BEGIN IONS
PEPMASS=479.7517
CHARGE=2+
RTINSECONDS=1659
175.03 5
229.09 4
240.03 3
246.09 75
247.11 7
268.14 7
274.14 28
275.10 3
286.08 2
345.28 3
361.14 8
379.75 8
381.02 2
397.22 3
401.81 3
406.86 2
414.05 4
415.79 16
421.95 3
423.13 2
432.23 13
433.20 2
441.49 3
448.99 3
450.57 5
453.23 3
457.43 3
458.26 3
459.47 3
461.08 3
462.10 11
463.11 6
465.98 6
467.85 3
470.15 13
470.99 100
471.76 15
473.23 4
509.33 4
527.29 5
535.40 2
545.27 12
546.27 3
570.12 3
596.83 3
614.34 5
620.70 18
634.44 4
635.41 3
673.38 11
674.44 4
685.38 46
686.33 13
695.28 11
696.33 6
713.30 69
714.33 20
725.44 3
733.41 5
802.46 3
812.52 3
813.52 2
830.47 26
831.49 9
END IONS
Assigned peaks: no ion series assigned
ID: unidentified
Precursor neutral mass: 957.489 Da

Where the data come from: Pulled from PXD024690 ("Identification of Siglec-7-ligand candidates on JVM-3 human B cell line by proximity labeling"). Taxon: Homo sapiens. Experimental condition: strain: JVM-3; material: cells; treatment: Siglec-7-Fc bait; extract: streptavidin pull-down of proximity-biotinylated proteins. Digestion: trypsin. Instrument and fragmentation method: LTQ Orbitrap Elite, CID. The fragment scans are low resolution (about ±0.5 m/z).